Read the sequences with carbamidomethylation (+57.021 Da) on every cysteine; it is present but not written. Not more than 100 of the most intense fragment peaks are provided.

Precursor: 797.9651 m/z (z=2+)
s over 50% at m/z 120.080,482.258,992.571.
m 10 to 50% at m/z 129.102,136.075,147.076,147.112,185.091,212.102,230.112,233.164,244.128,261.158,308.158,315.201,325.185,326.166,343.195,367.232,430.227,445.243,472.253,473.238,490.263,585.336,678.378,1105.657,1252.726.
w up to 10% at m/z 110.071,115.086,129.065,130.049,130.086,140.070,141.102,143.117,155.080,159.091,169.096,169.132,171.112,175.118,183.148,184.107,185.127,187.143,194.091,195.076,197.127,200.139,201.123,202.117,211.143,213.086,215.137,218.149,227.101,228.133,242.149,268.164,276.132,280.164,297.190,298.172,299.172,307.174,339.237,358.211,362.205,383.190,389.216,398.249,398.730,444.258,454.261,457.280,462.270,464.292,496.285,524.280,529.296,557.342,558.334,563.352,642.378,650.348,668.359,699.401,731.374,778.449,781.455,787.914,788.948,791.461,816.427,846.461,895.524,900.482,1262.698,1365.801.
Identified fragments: 147.112 [y1 +K]; 218.149 [y2 +A]; 315.201 [y3 +P]; 430.227 [y4 +D]; 529.296 [y5 +V]; 642.378 [y6 +L]; 699.401 [y7 +G]; 398.730 [y8^2 +P]; 895.524 [y9 +V]; 992.571 [y10 +P]; 1105.657 [y11 +L]; 1252.726 [y12 +F]; 1365.801 [y13 +I]; 230.112 [b2 +QT]; 343.195 [b3 +I]; 490.263 [b4 +F]; 129.102 [y1-H2O]; 130.086 [y1-NH3]; 200.139 [y2-H2O]; 201.123 [y2-NH3]; 297.190 [y3-H2O]; 298.172 [y3-NH3]; 778.449 [y8-H2O]; 212.102 [b2-H2O]; 213.086 [b2-NH3]; 325.185 [b3-H2O]; 326.166 [b3-NH3]; 472.253 [b4-H2O]; 473.238 [b4-NH3]; 585.336 [b5-H2O]; 781.455 [b7-H2O]; 1262.698 [b12-H2O]; 202.117 [a2]; 462.270 [a4]; 788.948 [p-H2O^2]; 141.102 [int(PA-CO)]; 143.117 [int(GL-CO)]; 155.080 [int(PG)]; 169.096 [int(PA)]; 169.132 [int(PV-CO)]; 171.112 [int(GL)]; 183.148 [int(LP-CO)]; 187.143 [int(TI-CO)]; 197.127 [int(PV)]; 211.143 [int(LP)]; 215.137 [int(TI)]; 233.164 [int(IF-CO)]; 261.158 [int(IF)]; 268.164 [int(PGL)]; 358.211 [int(FLP)]; 362.205 [int(TIF)]; 367.232 [int(VPGL)]; 383.190 [int(VDPA)]; 457.280 [int(FLPV)]; 482.258 [int(PGLVD)]; 563.352 [int(PVPGLV)]; 120.080 [F immonium]
Rank 1: QTIFLPVPGLVDPAK (99%)
Molecular formula: C76H123N17O20
Mass error: +1.6 ppm
Matched intensity: 73%
Backbone bonds with an ion: 13 of 14
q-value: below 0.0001
From protein: AAA+ ATPase domain-containing protein (PHATRDRAFT_9090, B7FRC7)

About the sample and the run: The analysed material came from Phaeodactylum tricornutum. Recorded for this sample: material: cells. enzyme=trypsin. Note that the instrument was Q Exactive Plus.